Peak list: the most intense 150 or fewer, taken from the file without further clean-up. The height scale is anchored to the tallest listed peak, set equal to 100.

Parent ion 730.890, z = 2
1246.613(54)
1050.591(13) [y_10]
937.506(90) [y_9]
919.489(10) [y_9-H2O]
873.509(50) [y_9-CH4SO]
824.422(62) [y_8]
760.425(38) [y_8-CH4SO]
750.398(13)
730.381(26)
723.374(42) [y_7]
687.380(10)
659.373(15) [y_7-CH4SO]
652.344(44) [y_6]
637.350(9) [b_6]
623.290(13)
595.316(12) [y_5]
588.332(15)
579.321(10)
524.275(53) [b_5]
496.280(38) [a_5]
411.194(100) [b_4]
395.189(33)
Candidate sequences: {"(pyro)-QADLILTAGTVTM(ox)K": 0.99}
Molecular formula: C63H109N15O22S | Calculated mass: 1459.7592 Da | Share of listed intensity explained: 77% | Bond coverage: 6 of 13 | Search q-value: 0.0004 | Protein: NAD(P)H-quinone oxidoreductase subunit K, chloroplastic (ndhK, P56756) | Position in protein: 71-84 | Order not fixed by the main ion series: Q1-L4, T10-K14

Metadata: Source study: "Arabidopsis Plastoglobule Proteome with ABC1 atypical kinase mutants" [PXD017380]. Sample: Arabidopsis thaliana. Recorded for this sample: strain: Col-0; time: 2.5 weeks growth; medium: soil, 16 hour photoperiod. Protein cleavage by trypsin. Data acquired on Q Exactive.